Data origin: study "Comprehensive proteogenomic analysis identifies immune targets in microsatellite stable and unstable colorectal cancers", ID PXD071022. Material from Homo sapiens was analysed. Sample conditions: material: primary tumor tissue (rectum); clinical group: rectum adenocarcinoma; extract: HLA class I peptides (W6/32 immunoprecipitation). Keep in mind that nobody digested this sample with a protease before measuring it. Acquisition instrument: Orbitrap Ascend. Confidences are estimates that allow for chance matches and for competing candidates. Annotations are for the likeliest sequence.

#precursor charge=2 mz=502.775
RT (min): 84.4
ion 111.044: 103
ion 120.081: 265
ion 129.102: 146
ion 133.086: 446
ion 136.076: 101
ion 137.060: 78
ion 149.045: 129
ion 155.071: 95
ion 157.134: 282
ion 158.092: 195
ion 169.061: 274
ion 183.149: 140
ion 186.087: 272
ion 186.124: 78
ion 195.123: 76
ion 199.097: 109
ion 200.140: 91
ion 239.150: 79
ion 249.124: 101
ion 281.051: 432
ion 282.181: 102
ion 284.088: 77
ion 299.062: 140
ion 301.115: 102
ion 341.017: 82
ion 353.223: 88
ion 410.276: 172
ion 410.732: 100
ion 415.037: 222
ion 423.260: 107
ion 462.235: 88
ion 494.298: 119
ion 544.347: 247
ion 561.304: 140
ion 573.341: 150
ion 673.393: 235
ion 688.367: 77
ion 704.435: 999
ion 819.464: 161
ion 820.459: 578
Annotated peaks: y3 at 423.260, y4 at 494.298, y6 at 704.435, y7 at 819.464, b2 at 186.087, b3 at 301.115, b2-NH3 at 169.061, b3-NH3 at 284.088, a2 at 158.092, internal PIA at 282.181, internal PIAK at 410.276, internal PIAKY at 573.341, immonium Y at 136.076
Interpretation: NADPIAKYL (99%)
Modified residues: none
Calculated mass: 1003.5338 Da
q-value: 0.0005
Taxon: Homo sapiens